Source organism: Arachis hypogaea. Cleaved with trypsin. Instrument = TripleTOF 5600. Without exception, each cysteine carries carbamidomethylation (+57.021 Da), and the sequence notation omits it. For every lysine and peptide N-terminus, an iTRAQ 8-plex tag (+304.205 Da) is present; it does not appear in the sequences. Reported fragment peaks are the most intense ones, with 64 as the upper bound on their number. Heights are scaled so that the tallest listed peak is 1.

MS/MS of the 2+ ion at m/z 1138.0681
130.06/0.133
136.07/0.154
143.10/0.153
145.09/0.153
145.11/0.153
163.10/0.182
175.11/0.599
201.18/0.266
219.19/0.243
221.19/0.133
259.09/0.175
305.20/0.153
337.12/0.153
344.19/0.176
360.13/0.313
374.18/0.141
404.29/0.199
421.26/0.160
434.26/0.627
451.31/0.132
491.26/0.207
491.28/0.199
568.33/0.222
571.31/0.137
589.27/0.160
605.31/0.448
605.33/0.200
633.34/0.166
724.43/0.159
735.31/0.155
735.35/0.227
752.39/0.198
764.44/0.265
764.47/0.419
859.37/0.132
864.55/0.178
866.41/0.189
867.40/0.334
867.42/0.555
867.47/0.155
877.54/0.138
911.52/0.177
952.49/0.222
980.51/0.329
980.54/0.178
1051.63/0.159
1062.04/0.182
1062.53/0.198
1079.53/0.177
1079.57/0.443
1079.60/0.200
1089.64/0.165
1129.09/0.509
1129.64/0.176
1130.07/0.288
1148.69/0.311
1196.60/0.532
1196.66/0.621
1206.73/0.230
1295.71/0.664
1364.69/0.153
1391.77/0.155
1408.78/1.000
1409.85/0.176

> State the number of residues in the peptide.
A total of 17 residues.

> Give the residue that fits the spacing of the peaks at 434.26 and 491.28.
That is a gap of 57.02, so it matches glycine (G) (residue mass 57.02).

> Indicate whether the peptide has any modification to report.
No.

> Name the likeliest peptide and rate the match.
EGNFDLVGNNFPVFFVR
Confidence: almost certain

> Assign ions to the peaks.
{"1408.78": "y12", "1295.71": "y11", "434.26": "b1", "867.42": "b5", "1196.60": "y10", "1129.09": "p-H2O++", "1079.57": "b7", "980.51": "b6", "764.44": "y6", "735.35": "b4-NH3", "568.33": "y4", "605.33": "b3", "491.28": "b2", "752.39": "b4", "1062.53": "b7-NH3", "911.52": "y7", "421.26": "y3", "1391.77": "y12-NH3", "1364.69": "b10"}

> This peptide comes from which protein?
Catalase (Ahy_A07g034852, A0A445CCX1), residues 130 to 146.